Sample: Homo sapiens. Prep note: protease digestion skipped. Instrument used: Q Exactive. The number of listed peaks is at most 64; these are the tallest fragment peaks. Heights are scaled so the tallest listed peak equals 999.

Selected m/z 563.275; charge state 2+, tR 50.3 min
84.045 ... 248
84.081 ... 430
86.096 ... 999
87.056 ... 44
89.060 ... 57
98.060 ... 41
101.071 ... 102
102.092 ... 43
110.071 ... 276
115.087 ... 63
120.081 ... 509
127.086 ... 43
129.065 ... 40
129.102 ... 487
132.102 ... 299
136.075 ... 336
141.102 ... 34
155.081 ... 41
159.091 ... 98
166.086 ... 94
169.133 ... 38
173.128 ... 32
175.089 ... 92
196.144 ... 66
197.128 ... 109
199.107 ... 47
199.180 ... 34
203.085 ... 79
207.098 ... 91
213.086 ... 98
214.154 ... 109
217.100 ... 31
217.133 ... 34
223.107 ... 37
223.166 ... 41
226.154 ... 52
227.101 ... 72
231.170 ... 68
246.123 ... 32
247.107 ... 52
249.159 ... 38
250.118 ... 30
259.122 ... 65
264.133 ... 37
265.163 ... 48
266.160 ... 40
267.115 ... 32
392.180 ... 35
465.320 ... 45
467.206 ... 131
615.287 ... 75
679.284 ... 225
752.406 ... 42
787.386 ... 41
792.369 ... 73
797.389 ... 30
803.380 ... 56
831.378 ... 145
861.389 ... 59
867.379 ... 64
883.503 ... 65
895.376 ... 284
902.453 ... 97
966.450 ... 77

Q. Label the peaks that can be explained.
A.
| m/z | ion |
|---|---|
| 86.096 | immonium L/I |
| 132.102 | y1+ |
| 136.075 | immonium Y |
| 231.170 | y2+ |
| 467.206 | b3+ |
| 615.287 | b5-CH4SO+ |
| 679.284 | b5+ |
| 792.369 | b6+ |
| 831.378 | b7-CH4SO+ |
| 867.379 | a7+ |
| 895.376 | b7+ |

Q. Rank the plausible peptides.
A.
- RYM[Oxidation]PDICVI, 98%

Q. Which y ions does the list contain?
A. y1 and y2.

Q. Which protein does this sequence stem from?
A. Ubiquitin carboxyl-terminal hydrolase 9X (USP9X, Q93008), residues 1231 to 1239 (not unique: other genes encoding it, 1).

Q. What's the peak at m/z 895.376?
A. The signal at m/z 895.376 corresponds to b7+, namely the first 7 residues (RYMPDIC), charge 1+.